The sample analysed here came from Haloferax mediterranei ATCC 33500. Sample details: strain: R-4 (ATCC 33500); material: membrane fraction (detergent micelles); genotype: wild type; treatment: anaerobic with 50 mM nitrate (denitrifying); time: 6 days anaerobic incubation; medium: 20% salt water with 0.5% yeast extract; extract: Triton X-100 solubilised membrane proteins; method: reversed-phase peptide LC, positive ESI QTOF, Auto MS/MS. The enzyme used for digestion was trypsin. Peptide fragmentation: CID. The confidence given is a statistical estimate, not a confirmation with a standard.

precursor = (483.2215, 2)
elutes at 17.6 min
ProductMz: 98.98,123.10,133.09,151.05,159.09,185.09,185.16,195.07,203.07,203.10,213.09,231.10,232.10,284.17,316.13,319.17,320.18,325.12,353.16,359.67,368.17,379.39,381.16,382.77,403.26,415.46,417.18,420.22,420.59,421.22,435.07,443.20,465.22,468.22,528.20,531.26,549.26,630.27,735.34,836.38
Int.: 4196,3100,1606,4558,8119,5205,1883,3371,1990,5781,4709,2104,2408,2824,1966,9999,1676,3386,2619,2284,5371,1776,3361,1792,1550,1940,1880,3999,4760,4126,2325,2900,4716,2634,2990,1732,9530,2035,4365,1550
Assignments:
y3 319.17
y4 420.22
y5 549.26
y6 735.34
y6++ 368.17
y7 836.38
b2 231.10
b3 417.18
y5-H2O 531.26
b2-H2O 213.09
a2 203.10
internal WE 316.13
immonium W 159.09
Suggested sequence: ETWETGSR
Chance of being right: 0.99
PTMs: none
Elemental formula: C40H60N12O16
Theoretical neutral mass: 964.4250 Da
Intensity explained: 44%
Cleavages seen: 5 of 7
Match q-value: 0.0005
Protein's organism: Haloferax mediterranei
Stretches of unproven order: G6-R8